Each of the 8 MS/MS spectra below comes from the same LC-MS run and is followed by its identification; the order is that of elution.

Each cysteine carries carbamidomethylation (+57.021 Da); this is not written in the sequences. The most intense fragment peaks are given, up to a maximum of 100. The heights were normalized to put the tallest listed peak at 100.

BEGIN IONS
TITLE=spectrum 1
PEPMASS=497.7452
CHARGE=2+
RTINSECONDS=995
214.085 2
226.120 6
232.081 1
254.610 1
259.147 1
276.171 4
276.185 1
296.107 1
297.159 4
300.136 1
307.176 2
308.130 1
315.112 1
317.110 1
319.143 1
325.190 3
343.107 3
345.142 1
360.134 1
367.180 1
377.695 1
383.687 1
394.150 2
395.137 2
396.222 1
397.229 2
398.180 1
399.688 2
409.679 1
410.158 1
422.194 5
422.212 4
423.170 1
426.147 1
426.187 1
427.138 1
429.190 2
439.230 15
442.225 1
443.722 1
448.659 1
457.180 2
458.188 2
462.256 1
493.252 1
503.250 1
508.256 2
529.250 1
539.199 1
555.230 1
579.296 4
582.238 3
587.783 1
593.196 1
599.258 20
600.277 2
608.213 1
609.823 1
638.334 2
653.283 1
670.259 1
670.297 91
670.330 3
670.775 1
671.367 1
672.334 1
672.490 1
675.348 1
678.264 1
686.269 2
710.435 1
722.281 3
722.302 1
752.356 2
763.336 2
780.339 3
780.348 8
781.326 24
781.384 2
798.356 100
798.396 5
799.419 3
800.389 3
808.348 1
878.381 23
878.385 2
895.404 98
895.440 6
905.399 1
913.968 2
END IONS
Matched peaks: 276.171 = y2 +TR | 439.230 = y3 +Y | 599.258 = y4 +C | 300.136 = y4++ | 670.297 = y5 +A | 798.356 = y6 +Q | 399.688 = y6++ | 895.404 = y7 +P | 325.190 = b3 +VPQ | 396.222 = b4 +A | 422.212 = y3-NH3 | 582.238 = y4-NH3 | 653.283 = y5-NH3 | 780.348 = y6-H2O | 781.326 = y6-NH3 | 878.381 = y7-NH3 | 307.176 = b3-H2O | 226.120 = int PQ | 360.134 = int QAC | 395.137 = int ACY
Match: VPQACYTR [0.99]
Chemical formula: C42H67N13O13S
Calculated monoisotopic mass: 993.4702 Da
Share of listed intensity explained: 77%
Order not shown by the fragments: T7-R8

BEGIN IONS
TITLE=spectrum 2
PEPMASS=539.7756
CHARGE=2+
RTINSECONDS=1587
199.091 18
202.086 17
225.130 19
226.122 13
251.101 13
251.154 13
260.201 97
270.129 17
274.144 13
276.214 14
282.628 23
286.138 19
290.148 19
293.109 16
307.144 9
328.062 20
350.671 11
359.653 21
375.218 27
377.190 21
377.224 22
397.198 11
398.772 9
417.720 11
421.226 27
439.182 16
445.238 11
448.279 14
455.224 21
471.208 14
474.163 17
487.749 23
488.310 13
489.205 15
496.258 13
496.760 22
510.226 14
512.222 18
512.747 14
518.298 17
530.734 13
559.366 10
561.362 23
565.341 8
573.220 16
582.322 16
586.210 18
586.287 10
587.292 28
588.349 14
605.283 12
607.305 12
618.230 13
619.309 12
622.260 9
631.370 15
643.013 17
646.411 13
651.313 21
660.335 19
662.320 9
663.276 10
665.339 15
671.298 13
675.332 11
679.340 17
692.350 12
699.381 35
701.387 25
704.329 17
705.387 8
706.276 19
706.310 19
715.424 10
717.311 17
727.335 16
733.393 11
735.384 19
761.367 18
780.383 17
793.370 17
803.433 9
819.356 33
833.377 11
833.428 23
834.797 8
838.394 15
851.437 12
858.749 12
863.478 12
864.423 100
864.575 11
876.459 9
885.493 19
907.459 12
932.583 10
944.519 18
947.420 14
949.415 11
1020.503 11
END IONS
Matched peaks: 260.201 = y2 +IK | 375.218 = y3 +D | 488.310 = y4 +I | 496.258 = y8++ | 704.329 = b6 | 819.356 = b7 +D | 487.749 = y8-NH3++
Match: SKEDMIDIK [0.85]
Chemical formula: C45H79N11O17S
Calculated monoisotopic mass: 1077.5376 Da
Share of listed intensity explained: 13%
Order not shown by the fragments: K2-M5, I8-K9

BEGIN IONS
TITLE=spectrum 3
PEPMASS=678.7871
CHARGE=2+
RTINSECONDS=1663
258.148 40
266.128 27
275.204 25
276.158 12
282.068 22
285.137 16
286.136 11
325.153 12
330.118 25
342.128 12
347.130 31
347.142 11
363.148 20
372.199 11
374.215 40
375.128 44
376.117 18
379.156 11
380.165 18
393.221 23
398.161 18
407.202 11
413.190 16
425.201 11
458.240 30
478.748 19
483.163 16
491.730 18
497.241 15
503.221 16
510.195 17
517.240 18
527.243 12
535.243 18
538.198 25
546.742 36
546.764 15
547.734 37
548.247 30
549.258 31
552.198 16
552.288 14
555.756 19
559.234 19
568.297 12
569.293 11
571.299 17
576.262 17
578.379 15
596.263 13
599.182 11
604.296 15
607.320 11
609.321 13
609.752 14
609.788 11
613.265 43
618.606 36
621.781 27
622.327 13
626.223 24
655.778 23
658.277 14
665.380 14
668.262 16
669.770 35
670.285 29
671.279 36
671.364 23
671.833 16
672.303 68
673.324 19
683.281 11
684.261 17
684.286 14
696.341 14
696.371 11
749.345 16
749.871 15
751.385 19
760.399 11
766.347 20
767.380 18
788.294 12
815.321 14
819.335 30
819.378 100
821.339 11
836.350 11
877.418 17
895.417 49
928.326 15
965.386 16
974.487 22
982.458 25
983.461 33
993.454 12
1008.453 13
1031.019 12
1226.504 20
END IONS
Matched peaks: 276.158 = y2 +EK | 407.202 = y3 +M | 672.303 = y5 +HQ | 819.378 = y6 +F | 982.458 = y7 +Y | 491.730 = y7++ | 555.756 = y8++ +Q | 613.265 = y9++ +D | 375.128 = b3 +MDQ | 538.198 = b4 +Y | 258.148 = y2-H2O | 517.240 = y4-H2O | 546.742 = y8-H2O++ | 347.142 = a3 | 670.285 = p-NH3++
Match: MDQYFHQMEK [0.99]
Chemical formula: C59H85N15O18S2
Calculated monoisotopic mass: 1355.5638 Da
Share of listed intensity explained: 24%
Order not shown by the fragments: H6-Q7, E9-K10

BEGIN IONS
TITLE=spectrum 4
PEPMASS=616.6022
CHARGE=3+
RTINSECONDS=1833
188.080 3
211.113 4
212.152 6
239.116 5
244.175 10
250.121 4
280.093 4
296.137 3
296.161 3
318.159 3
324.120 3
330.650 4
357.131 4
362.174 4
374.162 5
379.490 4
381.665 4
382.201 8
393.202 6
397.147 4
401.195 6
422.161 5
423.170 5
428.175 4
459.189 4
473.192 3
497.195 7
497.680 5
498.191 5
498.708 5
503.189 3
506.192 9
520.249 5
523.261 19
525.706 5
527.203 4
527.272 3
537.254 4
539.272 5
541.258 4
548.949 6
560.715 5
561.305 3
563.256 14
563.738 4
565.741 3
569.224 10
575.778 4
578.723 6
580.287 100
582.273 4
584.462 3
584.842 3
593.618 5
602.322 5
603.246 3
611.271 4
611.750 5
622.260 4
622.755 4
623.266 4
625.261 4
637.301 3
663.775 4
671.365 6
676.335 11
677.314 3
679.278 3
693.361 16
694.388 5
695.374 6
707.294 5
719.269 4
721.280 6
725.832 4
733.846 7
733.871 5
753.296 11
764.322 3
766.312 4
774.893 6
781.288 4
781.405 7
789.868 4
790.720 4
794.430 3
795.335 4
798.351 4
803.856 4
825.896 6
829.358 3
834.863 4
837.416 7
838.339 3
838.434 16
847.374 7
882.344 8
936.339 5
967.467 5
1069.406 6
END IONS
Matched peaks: 523.261 = y4 | 580.287 = y5 +G | 693.361 = y6 +L | 837.416 = y8 +GS | 459.189 = b4 | 622.260 = b5 +Y | 753.296 = b6 +M | 882.344 = b7 +E | 506.192 = b8++ +E | 563.256 = y5-NH3 | 676.335 = y6-NH3 | 497.195 = b8-H2O++ | 525.706 = b9-H2O++ | 569.224 = b10-H2O++
Match: YGTHYMEEGSLGGQYR [0.90]
Chemical formula: C80H114N22O27S
Calculated monoisotopic mass: 1846.7944 Da
Share of listed intensity explained: 36%
Order not shown by the fragments: Y1-H4, G9-S10, G13-R16

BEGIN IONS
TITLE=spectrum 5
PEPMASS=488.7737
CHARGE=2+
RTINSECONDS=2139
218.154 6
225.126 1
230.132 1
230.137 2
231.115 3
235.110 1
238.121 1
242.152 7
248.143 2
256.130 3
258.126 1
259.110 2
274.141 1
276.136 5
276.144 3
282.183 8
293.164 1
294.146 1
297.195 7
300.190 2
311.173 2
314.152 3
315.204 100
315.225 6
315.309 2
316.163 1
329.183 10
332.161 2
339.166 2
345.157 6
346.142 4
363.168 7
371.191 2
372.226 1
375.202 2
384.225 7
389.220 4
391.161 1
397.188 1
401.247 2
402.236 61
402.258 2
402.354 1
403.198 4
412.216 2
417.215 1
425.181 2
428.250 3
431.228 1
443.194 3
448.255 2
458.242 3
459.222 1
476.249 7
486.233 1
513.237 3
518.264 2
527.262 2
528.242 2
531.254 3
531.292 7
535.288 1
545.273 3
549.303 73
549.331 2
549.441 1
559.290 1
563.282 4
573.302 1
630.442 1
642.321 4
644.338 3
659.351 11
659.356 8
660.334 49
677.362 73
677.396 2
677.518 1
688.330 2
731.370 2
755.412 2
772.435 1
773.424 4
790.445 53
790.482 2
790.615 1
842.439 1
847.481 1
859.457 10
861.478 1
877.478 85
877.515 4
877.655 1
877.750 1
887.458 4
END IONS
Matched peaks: 315.204 = y3 +PAK | 402.236 = y4 +S | 549.303 = y5 +F | 677.362 = y6 +Q | 790.445 = y7 +L | 877.478 = y8 +S | 300.190 = b3 +VSL | 428.250 = b4 +Q | 297.195 = y3-H2O | 384.225 = y4-H2O | 531.292 = y5-H2O | 659.351 = y6-H2O | 660.334 = y6-NH3 | 772.435 = y7-H2O | 773.424 = y7-NH3 | 282.183 = b3-H2O | 644.338 = b6-H2O | 235.110 = int FS | 256.130 = int SPA | 276.136 = int QF | 311.173 = int SLQ-H2O | 314.152 = int FSP-H2O | 329.183 = int SLQ | 332.161 = int FSP | 345.157 = int QFS-H2O | 363.168 = int QFS | 389.220 = int LQF | 403.198 = int FSPA | 476.249 = int SLQF
Match: VSLQFSPAK [0.99]
Chemical formula: C45H73N11O13
Calculated monoisotopic mass: 975.5389 Da
Share of listed intensity explained: 80%
Order not shown by the fragments: P7-K9

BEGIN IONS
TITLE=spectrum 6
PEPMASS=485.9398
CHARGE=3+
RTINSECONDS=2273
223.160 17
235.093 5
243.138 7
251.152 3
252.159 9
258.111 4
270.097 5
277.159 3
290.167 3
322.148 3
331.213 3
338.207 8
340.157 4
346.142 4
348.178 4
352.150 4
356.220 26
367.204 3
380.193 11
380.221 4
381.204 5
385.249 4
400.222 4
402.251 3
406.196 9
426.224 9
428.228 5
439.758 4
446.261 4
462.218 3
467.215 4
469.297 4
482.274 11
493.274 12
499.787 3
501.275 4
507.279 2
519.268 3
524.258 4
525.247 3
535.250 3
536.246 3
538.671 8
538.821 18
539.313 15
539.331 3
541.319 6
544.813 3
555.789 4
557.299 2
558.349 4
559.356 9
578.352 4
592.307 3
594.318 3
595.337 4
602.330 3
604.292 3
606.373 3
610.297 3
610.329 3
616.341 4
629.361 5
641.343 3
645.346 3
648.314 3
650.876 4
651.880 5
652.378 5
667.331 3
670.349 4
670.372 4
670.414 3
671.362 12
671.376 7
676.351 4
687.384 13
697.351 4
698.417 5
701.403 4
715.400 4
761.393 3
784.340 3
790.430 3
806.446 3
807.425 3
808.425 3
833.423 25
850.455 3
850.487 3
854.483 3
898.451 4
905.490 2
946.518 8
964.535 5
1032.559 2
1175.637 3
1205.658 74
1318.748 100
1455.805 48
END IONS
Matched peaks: 558.349 = y4 | 687.384 = y5 +E | 850.455 = y6 +Y | 482.274 = y7++ +I | 538.821 = y8++ +I | 1205.658 = y9 +E | 1318.748 = y10 +L | 251.152 = b2 +HL | 380.193 = b3 +E | 493.274 = b4 +I | 606.373 = b5 +I | 898.451 = b7 +YE | 641.343 = b10++ +INR | 428.228 = y3-NH3 | 541.319 = y4-NH3 | 670.372 = y5-NH3 | 833.423 = y6-NH3 | 946.518 = y7-NH3 | 650.876 = y10-H2O++ | 223.160 = a2 | 1455.805 = p | 338.207 = int LEI-H2O | 356.220 = int LEI | 406.196 = int IYE
Match: HLEIIYEINRR [0.99]
Chemical formula: C65H106N20O18
Calculated monoisotopic mass: 1454.7994 Da
Share of listed intensity explained: 57%
Order not shown by the fragments: I8-R10

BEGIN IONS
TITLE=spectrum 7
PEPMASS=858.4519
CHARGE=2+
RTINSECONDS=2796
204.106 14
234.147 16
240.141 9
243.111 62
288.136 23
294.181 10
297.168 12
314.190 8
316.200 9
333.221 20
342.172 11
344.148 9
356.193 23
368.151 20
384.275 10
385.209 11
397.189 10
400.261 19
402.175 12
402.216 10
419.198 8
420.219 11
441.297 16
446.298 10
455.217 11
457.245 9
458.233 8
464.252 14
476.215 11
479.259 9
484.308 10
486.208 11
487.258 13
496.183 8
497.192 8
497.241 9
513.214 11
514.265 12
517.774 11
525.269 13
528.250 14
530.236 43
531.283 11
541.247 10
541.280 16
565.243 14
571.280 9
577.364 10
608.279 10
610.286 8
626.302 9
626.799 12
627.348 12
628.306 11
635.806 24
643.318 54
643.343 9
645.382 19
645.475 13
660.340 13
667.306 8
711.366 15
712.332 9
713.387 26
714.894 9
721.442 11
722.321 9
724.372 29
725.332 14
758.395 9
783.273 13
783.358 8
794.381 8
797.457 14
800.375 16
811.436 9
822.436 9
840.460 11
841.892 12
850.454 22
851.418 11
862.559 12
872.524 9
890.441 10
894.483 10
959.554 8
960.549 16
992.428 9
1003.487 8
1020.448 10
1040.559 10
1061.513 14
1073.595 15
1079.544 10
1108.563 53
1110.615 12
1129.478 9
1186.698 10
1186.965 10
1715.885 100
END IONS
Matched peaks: 234.147 = y2 +SK | 446.298 = y4 +IV | 645.382 = y6 +QA | 872.524 = y8 +LN | 959.554 = y9 +S | 1073.595 = y10 +N | 1186.698 = y11 +L | 714.894 = y13++ +NQ | 288.136 = b2 +WT | 402.175 = b3 +N | 530.236 = b4 +Q | 643.318 = b5 +L | 513.214 = b4-NH3 | 626.302 = b5-NH3
Match: WTNQLNSLNQAIVSK [0.99]
Chemical formula: C75H122N22O24
Calculated monoisotopic mass: 1714.9002 Da
Share of listed intensity explained: 17%
Order not shown by the fragments: W1-T2, L8-N9, Q10-A11, I12-V13, S14-K15

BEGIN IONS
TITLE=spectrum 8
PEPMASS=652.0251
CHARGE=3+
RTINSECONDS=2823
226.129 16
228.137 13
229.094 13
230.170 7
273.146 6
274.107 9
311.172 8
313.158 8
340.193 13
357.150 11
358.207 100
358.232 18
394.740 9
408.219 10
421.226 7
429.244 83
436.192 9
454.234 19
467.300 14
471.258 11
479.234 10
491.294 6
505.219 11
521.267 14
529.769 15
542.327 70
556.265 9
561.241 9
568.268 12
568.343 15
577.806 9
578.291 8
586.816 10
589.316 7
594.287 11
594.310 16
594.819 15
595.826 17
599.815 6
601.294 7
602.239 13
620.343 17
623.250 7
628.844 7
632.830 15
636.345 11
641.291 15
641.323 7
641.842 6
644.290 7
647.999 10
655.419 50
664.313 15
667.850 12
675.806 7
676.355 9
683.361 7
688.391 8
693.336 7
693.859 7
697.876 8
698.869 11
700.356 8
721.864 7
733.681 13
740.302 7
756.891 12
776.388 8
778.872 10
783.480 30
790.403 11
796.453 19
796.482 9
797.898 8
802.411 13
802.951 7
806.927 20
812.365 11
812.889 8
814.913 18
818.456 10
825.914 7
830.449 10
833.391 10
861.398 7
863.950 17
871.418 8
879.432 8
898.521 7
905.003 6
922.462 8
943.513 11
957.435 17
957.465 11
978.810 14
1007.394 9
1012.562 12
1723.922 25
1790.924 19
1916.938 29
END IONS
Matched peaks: 358.207 = y4 | 429.244 = y5 +A | 542.327 = y6 +L | 568.343 = b6 | 796.453 = b8 +LD | 943.513 = b9 +F | 697.876 = b13-H2O++ | 1790.924 = b18-NH3 | 357.150 = int NNQ | 601.294 = int PGALDF
Match: ITKPGALDFNNQLLAPGGK [0.90]
Chemical formula: C88H144N24O26
Calculated monoisotopic mass: 1953.0684 Da
Share of listed intensity explained: 25%
Order not shown by the fragments: I1-A6, L7-D8, N10-L13, P16-K19

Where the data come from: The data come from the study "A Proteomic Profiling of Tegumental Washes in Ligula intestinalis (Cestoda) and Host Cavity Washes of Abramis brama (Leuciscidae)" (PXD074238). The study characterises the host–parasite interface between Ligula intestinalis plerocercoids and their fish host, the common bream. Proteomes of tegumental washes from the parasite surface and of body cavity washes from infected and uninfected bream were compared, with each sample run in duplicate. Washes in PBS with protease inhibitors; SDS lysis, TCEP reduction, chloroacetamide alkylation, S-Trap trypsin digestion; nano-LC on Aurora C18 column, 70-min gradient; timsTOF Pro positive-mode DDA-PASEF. Protease: trypsin. The spectra were recorded on timsTOF Pro.